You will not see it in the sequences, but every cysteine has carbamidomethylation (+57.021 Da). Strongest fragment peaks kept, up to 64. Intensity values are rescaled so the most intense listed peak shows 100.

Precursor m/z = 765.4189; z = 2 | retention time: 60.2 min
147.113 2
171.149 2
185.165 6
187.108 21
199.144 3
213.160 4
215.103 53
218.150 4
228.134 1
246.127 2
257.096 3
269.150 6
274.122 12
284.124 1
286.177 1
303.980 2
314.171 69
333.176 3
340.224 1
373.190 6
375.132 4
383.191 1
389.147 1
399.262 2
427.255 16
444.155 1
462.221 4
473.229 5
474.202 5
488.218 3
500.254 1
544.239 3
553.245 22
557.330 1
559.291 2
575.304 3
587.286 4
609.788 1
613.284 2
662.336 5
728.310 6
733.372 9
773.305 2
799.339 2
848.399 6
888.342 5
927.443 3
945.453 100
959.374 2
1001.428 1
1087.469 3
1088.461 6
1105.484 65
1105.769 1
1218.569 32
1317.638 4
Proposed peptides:
1. VVLNTEVM[Oxidation]APEAIK: low, 60%
Identified fragments: {"147.113": "y(1)", "171.149": "a(2)", "199.144": "b(2)", "557.330": "y(5)"}
Probably co-isolated: DVVICPDASLEDAK, charge 2, m/z 766.37; its peaks: b(2) 215.103, y(2) 218.150, b(3) 314.171, y(3) 333.176, b(4) 427.255, y(4) 462.221, y(5) 575.304, b(5) 587.286, y(6) 662.336, y(7) 733.372, y(8) 848.399, y(9) 945.453, y(10) 1105.484, y(11) 1218.569, y(12) 1317.638

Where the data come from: Material from Bos taurus was analysed. Conditions of this sample: material: testes parenchyma. Peptides were generated by digestion with trypsin. Setup: Q Exactive, HCD.